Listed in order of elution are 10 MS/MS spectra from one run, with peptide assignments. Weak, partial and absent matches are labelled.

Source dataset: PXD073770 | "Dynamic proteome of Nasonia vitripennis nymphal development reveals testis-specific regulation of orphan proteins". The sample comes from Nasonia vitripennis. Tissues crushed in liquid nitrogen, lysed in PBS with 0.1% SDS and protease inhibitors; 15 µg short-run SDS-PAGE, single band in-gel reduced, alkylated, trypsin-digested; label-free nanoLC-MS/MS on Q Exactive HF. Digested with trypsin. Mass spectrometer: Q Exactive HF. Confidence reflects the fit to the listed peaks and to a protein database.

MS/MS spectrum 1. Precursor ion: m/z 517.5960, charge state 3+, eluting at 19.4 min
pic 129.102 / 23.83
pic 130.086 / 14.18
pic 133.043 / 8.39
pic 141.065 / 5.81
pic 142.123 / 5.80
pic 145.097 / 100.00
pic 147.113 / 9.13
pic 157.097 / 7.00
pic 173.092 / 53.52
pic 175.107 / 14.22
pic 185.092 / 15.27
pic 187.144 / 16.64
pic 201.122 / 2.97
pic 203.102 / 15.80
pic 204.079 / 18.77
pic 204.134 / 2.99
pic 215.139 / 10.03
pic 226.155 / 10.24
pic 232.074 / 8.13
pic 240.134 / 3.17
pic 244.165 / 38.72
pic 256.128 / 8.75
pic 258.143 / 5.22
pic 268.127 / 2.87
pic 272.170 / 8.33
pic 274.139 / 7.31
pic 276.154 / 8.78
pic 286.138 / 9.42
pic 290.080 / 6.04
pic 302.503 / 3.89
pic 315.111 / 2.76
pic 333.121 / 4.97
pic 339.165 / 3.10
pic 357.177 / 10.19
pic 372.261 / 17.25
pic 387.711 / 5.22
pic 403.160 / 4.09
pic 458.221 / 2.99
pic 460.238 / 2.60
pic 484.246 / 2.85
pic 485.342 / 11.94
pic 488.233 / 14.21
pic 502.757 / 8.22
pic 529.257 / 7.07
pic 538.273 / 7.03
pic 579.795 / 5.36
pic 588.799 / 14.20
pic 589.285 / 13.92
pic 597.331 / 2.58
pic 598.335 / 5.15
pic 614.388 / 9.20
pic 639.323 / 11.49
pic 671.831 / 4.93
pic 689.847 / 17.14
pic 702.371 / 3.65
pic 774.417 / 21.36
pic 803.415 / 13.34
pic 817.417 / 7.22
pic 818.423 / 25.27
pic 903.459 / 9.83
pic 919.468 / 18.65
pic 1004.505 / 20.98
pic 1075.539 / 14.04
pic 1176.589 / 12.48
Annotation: {"147.113": "y1 +K", "244.165": "y2 +P", "372.261": "y3 +K", "485.342": "y4 +I", "614.388": "y5 +E", "774.417": "y6 +C[Carbamidomethyl]", "387.711": "y6++", "903.459": "y7 +E", "1004.505": "y8 +T", "502.757": "y8++", "1075.539": "y9 +A", "538.273": "y9++", "1176.589": "y10 +T", "588.799": "y10++", "639.323": "y11++ +T", "689.847": "y12++ +T", "173.092": "b2 +TA", "274.139": "b3 +T", "129.102": "y1-H2O", "130.086": "y1-NH3", "226.155": "y2-H2O", "579.795": "y10-H2O++", "256.128": "b3-H2O", "357.177": "b4-H2O", "458.221": "b5-H2O", "529.257": "b6-H2O", "145.097": "a2", "175.107": "int TT-CO", "185.092": "int TT-H2O", "203.102": "int TT", "290.080": "int EC[Carbamidomethyl]", "133.043": "imm(C(cam))"}
Candidate: TATTTATEC[Carbamidomethyl]EIKPK (prob. 99%)
Apparently also in the isolation window: C[Carbamidomethyl]ATITPDEK/2 at m/z 517.74, with b2 232.074, y2 276.154, b3 333.121, y4 488.233, y5 589.285, y7 803.415

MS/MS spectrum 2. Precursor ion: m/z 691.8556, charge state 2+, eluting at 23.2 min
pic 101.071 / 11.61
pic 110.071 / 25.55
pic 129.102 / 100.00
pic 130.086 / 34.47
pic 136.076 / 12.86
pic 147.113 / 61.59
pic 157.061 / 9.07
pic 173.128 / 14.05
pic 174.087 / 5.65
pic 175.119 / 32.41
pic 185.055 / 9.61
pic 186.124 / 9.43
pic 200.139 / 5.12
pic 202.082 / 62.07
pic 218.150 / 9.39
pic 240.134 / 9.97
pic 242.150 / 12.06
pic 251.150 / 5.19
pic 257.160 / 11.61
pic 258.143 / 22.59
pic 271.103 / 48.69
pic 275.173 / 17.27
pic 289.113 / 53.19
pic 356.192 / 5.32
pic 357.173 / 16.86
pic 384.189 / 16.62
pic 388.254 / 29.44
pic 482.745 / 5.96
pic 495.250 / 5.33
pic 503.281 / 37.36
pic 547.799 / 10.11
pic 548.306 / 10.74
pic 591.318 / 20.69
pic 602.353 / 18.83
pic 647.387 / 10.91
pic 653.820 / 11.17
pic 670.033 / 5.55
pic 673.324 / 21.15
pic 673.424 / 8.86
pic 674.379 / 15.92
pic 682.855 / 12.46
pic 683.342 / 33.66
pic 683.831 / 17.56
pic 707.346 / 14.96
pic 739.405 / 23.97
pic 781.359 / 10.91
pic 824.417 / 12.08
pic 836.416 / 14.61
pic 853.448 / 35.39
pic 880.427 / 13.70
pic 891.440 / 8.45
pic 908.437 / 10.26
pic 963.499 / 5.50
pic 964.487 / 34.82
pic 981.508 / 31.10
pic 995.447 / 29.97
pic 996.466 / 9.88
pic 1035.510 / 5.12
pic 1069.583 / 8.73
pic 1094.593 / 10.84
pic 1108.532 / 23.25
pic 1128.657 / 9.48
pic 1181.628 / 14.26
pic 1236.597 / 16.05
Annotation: {"147.113": "y1 +K", "275.173": "y2 +Q", "388.254": "y3 +L", "503.281": "y4 +D", "602.353": "y5 +V", "739.405": "y6 +H", "853.448": "y7 +N", "981.508": "y8 +Q", "1094.593": "y9 +I", "547.799": "y9++", "1181.628": "y10 +S", "591.318": "y10++", "202.082": "b2 +SN", "289.113": "b3 +S", "781.359": "b7", "880.427": "b8 +V", "995.447": "b9 +D", "1108.532": "b10 +L", "1236.597": "b11 +Q", "129.102": "y1-H2O", "130.086": "y1-NH3", "257.160": "y2-H2O", "258.143": "y2-NH3", "836.416": "y7-NH3", "963.499": "y8-H2O", "964.487": "y8-NH3", "482.745": "y8-NH3++", "185.055": "b2-NH3", "271.103": "b3-H2O", "384.189": "b4-H2O", "174.087": "a2", "682.855": "p-H2O++", "683.342": "p-NH3++", "242.150": "int IQ", "356.192": "int IQN", "357.173": "int DLQ", "101.071": "imm(Q)", "110.071": "imm(H)", "548.306": "y9++ 13C"}
Candidate: SNSIQNHVDLQK (prob. 99%)

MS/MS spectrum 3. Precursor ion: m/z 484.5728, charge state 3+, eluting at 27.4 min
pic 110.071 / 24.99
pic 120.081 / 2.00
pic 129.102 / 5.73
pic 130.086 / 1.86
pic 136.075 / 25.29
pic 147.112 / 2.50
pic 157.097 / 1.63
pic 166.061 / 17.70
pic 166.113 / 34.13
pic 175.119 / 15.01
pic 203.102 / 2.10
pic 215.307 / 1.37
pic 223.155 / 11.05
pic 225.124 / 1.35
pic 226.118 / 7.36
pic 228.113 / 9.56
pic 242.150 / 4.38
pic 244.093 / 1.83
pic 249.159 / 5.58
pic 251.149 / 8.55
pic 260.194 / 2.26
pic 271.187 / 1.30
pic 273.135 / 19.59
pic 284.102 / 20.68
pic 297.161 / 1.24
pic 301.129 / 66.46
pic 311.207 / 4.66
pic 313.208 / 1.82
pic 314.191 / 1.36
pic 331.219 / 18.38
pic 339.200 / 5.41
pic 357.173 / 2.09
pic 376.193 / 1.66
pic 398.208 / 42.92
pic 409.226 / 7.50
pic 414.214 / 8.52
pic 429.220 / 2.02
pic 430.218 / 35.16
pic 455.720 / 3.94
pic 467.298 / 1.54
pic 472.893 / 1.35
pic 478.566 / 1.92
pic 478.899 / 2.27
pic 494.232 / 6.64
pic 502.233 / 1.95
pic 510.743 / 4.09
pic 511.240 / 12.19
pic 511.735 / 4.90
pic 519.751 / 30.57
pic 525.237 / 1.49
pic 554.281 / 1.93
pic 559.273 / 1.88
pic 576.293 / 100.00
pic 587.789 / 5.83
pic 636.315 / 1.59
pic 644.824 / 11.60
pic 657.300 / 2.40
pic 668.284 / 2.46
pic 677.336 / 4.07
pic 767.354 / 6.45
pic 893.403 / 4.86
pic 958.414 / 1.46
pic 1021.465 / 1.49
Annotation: {"175.119": "y1 +R", "331.219": "y2 +R", "166.113": "y2++", "297.161": "y4++ +FD", "398.208": "y6++ +TT", "455.720": "y7++ +D", "519.751": "y8++ +Q", "576.293": "y9++ +I", "644.824": "y10++ +H", "430.218": "y10+++", "301.129": "b2 +YH", "414.214": "b3 +I", "657.300": "b5 +QD", "313.208": "y2-H2O", "314.191": "y2-NH3", "429.220": "y3-NH3", "677.336": "y5-NH3", "893.403": "y7-NH3", "1021.465": "y8-NH3", "510.743": "y8-H2O++", "511.240": "y8-NH3++", "636.315": "y10-NH3++", "273.135": "a2", "478.566": "p-H2O+++", "478.899": "p-NH3+++", "203.102": "int TT", "223.155": "int HI-CO", "242.150": "int IQ", "244.093": "int QD", "251.149": "int HI", "494.232": "int HIQD", "110.071": "imm(H)", "120.081": "imm(F)", "136.075": "imm(Y)"}
Candidate: YHIQDTTFDRR (prob. 99%)

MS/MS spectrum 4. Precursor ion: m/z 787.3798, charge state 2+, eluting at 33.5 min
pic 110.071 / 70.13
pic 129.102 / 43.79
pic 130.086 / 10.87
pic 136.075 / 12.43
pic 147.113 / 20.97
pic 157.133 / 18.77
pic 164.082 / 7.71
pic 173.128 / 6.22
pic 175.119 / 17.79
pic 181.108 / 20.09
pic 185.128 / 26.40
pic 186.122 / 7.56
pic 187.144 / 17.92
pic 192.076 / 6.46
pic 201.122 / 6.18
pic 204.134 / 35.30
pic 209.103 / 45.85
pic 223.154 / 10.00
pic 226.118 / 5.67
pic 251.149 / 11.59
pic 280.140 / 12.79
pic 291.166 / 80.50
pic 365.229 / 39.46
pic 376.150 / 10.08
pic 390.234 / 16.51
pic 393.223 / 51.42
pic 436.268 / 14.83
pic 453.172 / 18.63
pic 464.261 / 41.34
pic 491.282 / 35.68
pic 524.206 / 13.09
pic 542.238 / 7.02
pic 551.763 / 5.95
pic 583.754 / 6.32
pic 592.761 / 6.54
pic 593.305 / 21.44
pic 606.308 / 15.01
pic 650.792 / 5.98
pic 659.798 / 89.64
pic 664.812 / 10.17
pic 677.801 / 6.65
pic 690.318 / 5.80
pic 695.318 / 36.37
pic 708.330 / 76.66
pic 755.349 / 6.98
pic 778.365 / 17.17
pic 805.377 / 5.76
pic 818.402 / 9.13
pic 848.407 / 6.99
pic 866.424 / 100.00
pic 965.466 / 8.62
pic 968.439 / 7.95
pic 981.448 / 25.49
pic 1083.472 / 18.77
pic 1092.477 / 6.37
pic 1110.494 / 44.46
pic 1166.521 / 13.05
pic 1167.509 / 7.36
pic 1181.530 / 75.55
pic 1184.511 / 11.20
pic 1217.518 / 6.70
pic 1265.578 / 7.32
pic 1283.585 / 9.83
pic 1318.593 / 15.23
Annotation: {"147.113": "y1 +K", "204.134": "y2 +G", "291.166": "y3 +S", "390.234": "y4 +V", "491.282": "y5 +T", "606.308": "y6 +D", "866.424": "y8 +PY", "981.448": "y9 +D", "1110.494": "y10 +E", "1181.530": "y11 +A", "1318.593": "y12 +H", "659.798": "y12++", "695.318": "y13++ +A", "185.128": "b2 +AL", "393.223": "b4 +AH", "464.261": "b5 +A", "593.305": "b6 +E", "708.330": "b7 +D", "805.377": "b8 +P", "968.439": "b9 +Y", "1083.472": "b10 +D", "542.238": "b10++", "1184.511": "b11 +T", "592.761": "b11++", "1283.585": "b12 +V", "129.102": "y1-H2O", "130.086": "y1-NH3", "186.122": "y2-H2O", "848.407": "y8-H2O", "1092.477": "y10-H2O", "650.792": "y12-H2O++", "690.318": "b7-H2O", "583.754": "b11-H2O++", "1265.578": "b12-H2O", "157.133": "a2", "365.229": "a4", "436.268": "a5", "778.365": "p-H2O++", "173.128": "int TV-CO", "181.108": "int AH-CO", "201.122": "int TV", "209.103": "int AH", "280.140": "int AHA", "376.150": "int DPY", "453.172": "int HAED", "110.071": "imm(H)", "136.075": "imm(Y)"}
Candidate: ALAHAEDPYDTVSGK (prob. 99%)

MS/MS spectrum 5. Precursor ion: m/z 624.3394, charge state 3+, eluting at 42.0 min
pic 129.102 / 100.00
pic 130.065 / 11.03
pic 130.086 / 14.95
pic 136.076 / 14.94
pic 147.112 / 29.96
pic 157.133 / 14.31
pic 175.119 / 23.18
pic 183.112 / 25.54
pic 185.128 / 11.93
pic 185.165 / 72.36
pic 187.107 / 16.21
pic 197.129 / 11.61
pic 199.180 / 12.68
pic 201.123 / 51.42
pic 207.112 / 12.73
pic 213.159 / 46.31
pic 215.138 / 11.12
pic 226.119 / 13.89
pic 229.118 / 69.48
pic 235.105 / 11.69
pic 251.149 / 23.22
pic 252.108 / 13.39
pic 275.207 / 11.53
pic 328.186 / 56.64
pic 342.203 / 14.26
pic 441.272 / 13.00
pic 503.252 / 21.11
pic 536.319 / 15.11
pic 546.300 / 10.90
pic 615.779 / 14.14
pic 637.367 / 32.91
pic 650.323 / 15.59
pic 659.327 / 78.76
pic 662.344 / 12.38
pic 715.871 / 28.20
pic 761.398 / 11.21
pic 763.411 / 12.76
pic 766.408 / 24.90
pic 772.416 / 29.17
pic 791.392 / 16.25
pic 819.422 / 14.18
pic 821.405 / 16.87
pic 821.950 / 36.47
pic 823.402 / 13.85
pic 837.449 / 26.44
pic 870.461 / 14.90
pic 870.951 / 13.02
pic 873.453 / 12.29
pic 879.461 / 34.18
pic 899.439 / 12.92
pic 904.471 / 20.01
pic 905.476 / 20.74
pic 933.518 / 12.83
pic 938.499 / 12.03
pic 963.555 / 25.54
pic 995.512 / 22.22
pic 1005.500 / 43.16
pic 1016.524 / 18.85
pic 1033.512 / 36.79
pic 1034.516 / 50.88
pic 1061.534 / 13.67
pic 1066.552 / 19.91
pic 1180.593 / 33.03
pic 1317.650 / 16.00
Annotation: {"147.112": "y1 +K", "275.207": "y2 +K", "536.319": "y4 +FN", "637.367": "y5 +T", "766.408": "y6 +E", "837.449": "y7 +A", "938.499": "y8 +T", "995.512": "y9 +G", "1066.552": "y10 +A", "1180.593": "y11 +N", "1317.650": "y12 +H", "659.327": "y12++", "715.871": "y13++ +I", "772.416": "y14++ +L", "821.950": "y15++ +V", "879.461": "y16++ +D", "229.118": "b2 +LD", "328.186": "b3 +V", "441.272": "b4 +L", "933.518": "b9", "129.102": "y1-H2O", "130.086": "y1-NH3", "650.323": "y12-H2O++", "763.411": "y14-H2O++", "870.461": "y16-H2O++", "870.951": "y16-NH3++", "201.123": "a2", "185.165": "int VL-CO", "213.159": "int VL", "251.149": "int IH", "252.108": "int HN"}
Candidate: LDVLIHNAGTAETFNKK (prob. 99%)

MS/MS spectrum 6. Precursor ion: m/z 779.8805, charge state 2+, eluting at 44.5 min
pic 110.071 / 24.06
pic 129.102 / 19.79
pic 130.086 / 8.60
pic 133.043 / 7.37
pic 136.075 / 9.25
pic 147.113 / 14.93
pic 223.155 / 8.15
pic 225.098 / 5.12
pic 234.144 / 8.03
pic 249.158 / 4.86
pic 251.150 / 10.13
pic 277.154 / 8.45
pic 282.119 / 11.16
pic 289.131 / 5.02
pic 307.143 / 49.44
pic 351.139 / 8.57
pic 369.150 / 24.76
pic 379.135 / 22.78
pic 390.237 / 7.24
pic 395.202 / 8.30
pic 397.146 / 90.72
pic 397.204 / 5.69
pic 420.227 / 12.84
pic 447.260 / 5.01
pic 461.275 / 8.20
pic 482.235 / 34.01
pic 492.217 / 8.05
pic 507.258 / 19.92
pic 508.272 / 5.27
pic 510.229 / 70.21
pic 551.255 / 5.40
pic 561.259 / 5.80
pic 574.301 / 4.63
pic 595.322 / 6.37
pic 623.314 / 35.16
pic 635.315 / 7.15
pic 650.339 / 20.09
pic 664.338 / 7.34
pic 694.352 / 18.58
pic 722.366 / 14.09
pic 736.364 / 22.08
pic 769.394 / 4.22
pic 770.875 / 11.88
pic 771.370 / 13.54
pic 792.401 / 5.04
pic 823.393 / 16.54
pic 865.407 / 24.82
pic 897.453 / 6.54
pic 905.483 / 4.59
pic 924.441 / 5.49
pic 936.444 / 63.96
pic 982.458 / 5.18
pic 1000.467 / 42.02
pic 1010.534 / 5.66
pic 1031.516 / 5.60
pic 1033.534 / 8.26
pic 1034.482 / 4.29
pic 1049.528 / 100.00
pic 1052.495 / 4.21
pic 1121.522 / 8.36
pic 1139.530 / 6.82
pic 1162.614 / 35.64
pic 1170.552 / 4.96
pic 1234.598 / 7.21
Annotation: {"147.113": "y1 +K", "307.143": "y2 +C[Carbamidomethyl]", "420.227": "y3 +L", "507.258": "y4 +S", "635.315": "y5 +Q", "736.364": "y6 +T", "865.407": "y7 +E", "936.444": "y8 +A", "1049.528": "y9 +L", "1162.614": "y10 +I", "650.339": "y11++ +H", "722.366": "y13++ +GS", "397.146": "b4", "510.229": "b5 +I", "623.314": "b6 +L", "694.352": "b7 +A", "823.393": "b8 +E", "924.441": "b9 +T", "1052.495": "b10 +Q", "1139.530": "b11 +S", "129.102": "y1-H2O", "130.086": "y1-NH3", "289.131": "y2-H2O", "1031.516": "y9-H2O", "379.135": "b4-H2O", "492.217": "b5-H2O", "1034.482": "b10-H2O", "1121.522": "b11-H2O", "561.259": "b11-H2O++", "1234.598": "b12-H2O", "369.150": "a4", "482.235": "a5", "595.322": "a6", "770.875": "p-H2O++", "771.370": "p-NH3++", "223.155": "int HI-CO", "225.098": "int SH", "251.150": "int HI", "282.119": "int GSH", "395.202": "int GSHI", "110.071": "imm(H)", "133.043": "imm(C(cam))"}
Candidate: DGSHILAETQSLC[Carbamidomethyl]K (prob. 99%)

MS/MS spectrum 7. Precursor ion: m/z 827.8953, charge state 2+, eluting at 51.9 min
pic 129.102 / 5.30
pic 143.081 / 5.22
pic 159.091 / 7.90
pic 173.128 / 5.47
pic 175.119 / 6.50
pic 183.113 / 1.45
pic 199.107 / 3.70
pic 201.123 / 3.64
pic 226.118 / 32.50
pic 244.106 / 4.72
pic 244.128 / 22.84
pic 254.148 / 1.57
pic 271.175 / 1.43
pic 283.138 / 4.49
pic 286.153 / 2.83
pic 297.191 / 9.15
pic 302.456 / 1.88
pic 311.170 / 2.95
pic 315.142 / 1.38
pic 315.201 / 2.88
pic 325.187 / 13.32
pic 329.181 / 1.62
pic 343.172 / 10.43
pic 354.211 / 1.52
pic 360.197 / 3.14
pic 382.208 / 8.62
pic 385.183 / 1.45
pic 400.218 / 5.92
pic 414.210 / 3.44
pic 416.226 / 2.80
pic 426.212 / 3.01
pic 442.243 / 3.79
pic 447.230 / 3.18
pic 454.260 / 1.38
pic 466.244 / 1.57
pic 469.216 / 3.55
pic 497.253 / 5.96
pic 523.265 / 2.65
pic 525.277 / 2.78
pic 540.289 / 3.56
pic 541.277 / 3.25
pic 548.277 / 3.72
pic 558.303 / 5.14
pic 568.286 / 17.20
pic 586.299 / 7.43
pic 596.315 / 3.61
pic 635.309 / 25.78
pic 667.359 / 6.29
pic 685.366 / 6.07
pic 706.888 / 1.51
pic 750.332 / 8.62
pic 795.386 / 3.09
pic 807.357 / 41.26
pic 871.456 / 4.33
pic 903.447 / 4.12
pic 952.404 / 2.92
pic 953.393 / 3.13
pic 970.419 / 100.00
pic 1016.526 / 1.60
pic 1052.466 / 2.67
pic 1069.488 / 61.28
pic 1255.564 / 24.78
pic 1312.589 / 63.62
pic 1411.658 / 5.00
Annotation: {"175.119": "y1 +R", "360.197": "y3 +GQ", "447.230": "y4 +S", "548.277": "y5 +T", "635.309": "y6 +S", "750.332": "y7 +D", "807.357": "y8 +G", "970.419": "y9 +Y", "1069.488": "y10 +V", "1255.564": "y11 +W", "1312.589": "y12 +G", "1411.658": "y13 +V", "143.081": "b2 +AA", "244.128": "b3 +T", "400.218": "b5 +VG", "586.299": "b6 +W", "685.366": "b7 +V", "286.153": "y2-NH3", "343.172": "y3-NH3", "952.404": "y9-H2O", "953.393": "y9-NH3", "1052.466": "y10-NH3", "226.118": "b3-H2O", "325.187": "b4-H2O", "382.208": "b5-H2O", "568.286": "b6-H2O", "667.359": "b7-H2O", "558.303": "a6", "173.128": "int TV-CO", "183.113": "int TV-H2O", "201.123": "int TV", "244.106": "int GW", "329.181": "int ATVG", "442.243": "int VGWV", "159.091": "imm(W)"}
Candidate: AATVGWVYGDSTSGQR (prob. 99%)

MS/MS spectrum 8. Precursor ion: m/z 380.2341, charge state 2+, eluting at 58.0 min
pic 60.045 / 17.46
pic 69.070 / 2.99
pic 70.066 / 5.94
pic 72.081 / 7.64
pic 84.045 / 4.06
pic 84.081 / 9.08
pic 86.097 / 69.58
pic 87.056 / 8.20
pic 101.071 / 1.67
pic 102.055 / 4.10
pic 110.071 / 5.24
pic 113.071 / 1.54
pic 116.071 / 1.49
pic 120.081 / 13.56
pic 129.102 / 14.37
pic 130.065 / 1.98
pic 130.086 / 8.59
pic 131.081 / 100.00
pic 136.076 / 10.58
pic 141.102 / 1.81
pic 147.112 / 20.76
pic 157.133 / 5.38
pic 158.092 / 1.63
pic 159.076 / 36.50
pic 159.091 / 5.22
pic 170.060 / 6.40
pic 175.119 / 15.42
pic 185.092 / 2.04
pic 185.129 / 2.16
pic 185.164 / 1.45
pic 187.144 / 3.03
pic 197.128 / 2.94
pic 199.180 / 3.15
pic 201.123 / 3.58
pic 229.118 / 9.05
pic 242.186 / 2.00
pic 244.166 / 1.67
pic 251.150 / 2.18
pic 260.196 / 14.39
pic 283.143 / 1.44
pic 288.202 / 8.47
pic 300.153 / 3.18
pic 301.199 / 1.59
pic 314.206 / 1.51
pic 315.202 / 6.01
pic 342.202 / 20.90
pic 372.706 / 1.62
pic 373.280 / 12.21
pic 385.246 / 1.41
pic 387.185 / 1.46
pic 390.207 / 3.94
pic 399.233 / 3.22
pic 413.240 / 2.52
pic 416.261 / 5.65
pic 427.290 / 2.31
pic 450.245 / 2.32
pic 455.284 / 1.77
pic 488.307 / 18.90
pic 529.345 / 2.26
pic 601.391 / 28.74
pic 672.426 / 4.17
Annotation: {"147.112": "y1 +K", "260.196": "y2 +L", "373.280": "y3 +L", "488.307": "y4 +D", "601.391": "y5 +L", "301.199": "y5++", "672.426": "y6 +A", "159.076": "b2 +SA", "387.185": "b4 +LD", "129.102": "y1-H2O", "130.086": "y1-NH3", "242.186": "y2-H2O", "60.045": "a1", "131.081": "a2", "244.166": "a3", "157.133": "int AL-CO", "185.129": "int AL", "201.123": "int LD-CO", "229.118": "int LD", "300.153": "int ALD", "342.202": "int LDL", "413.240": "int ALDL", "455.284": "int LDLL", "84.081": "imm(K-NH3)", "86.097": "imm(L/I)"}
Candidate: SALDLLK (prob. 50%); SAIDLLK (prob. 50%)
These differ only by I and L, which have the same mass.

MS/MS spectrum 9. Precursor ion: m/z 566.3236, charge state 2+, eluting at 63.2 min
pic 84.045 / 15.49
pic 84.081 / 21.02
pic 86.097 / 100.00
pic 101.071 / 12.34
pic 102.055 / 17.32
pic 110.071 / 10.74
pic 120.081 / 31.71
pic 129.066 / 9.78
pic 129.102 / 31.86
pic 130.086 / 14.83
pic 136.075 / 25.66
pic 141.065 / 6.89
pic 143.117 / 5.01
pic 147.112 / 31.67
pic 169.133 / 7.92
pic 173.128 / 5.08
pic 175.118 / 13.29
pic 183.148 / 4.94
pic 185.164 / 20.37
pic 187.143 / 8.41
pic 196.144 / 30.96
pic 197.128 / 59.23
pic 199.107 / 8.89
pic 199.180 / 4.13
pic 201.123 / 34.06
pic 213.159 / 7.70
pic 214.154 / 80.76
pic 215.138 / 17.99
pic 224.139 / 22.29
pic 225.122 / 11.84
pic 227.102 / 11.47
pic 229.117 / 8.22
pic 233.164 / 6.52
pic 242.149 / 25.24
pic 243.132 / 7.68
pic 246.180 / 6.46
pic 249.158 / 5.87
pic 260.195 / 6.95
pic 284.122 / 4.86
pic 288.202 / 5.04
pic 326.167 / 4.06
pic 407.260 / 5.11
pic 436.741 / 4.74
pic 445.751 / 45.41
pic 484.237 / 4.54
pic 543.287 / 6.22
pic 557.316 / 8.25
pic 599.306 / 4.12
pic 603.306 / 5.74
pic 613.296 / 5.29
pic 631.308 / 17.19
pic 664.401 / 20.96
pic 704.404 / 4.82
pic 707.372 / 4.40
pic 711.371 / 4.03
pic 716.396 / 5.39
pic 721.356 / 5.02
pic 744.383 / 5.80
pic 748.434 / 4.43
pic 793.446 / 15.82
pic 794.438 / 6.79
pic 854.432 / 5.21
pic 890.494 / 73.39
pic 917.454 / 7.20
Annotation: {"147.112": "y1 +K", "260.195": "y2 +I", "407.260": "y3 +F", "664.401": "y6 +GSL", "793.446": "y7 +E", "890.494": "y8 +P", "445.751": "y8++", "242.149": "b2 +QL", "129.102": "y1-H2O", "130.086": "y1-NH3", "224.139": "b2-H2O", "225.122": "b2-NH3", "707.372": "b7-H2O", "854.432": "b8-H2O", "101.071": "a1", "214.154": "a2", "557.316": "p-H2O++", "173.128": "int SL-CO", "199.107": "int PE-CO", "201.123": "int SL", "227.102": "int PE", "284.122": "int PEG", "484.237": "int PEGSL", "631.308": "int PEGSLF", "84.045": "imm(E-H2O)", "84.081": "imm(K-NH3)", "86.097": "imm(L/I)", "102.055": "imm(E)", "120.081": "imm(F)"}
Candidate: QLPEGSLFIK (prob. 99%)

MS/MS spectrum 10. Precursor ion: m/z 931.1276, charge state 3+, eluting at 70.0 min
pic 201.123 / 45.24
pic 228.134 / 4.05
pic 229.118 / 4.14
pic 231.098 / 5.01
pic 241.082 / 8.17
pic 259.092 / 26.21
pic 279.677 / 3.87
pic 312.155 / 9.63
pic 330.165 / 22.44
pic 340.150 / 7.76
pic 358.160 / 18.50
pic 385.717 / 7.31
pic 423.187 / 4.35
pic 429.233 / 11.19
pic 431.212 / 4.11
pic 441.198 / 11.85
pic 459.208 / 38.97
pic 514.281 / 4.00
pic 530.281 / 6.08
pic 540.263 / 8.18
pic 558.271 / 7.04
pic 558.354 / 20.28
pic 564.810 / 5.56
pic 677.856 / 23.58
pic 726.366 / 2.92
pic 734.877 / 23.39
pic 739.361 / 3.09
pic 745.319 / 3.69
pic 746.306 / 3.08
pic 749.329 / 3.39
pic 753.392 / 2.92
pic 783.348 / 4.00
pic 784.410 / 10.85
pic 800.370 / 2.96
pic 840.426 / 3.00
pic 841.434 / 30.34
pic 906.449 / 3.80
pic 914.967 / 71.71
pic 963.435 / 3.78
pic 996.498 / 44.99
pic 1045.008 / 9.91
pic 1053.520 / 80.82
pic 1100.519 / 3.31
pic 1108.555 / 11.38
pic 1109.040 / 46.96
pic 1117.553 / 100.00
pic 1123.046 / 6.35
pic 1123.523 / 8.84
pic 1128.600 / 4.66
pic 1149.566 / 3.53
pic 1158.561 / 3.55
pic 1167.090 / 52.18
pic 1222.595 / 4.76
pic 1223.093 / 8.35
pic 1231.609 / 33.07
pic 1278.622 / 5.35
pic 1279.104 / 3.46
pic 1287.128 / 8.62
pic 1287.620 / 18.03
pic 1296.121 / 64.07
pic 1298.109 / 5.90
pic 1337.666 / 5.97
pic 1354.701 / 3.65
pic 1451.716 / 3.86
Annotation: {"558.354": "y4", "279.677": "y4++", "385.717": "y6++ +PD", "429.233": "y7++ +S", "514.281": "y9++ +GL", "1128.600": "y10 +T", "564.810": "y10++", "1354.701": "y12 +PE", "677.856": "y12++", "734.877": "y13++ +N", "784.410": "y14++ +V", "841.434": "y15++ +N", "914.967": "y16++ +F", "996.498": "y17++ +Y", "1053.520": "y18++ +N", "1117.553": "y19++ +Q", "1167.090": "y20++ +V", "1231.609": "y21++ +E", "1296.121": "y22++ +E", "201.123": "b2 +TV", "330.165": "b3 +E", "459.208": "b4 +E", "558.271": "b5 +V", "800.370": "b7 +QN", "963.435": "b8 +Y", "753.392": "y6-NH3", "840.426": "y7-NH3", "1337.666": "y12-NH3", "1451.716": "y13-NH3", "726.366": "y13-NH3++", "906.449": "y16-NH3++", "1045.008": "y18-NH3++", "1108.555": "y19-H2O++", "1109.040": "y19-NH3++", "1158.561": "y20-NH3++", "1222.595": "y21-H2O++", "1223.093": "y21-NH3++", "1287.128": "y22-H2O++", "1287.620": "y22-NH3++", "312.155": "b3-H2O", "441.198": "b4-H2O", "540.263": "b5-H2O", "783.348": "b7-NH3", "431.212": "a4", "530.281": "a5", "228.134": "int VQ", "229.118": "int VE", "231.098": "int ET", "241.082": "int EE-H2O", "259.092": "int EE", "340.150": "int VEE-H2O", "358.160": "int VEE"}
Candidate: TVEEVQNYFNVNPETGLSPDQVRR (prob. 99%)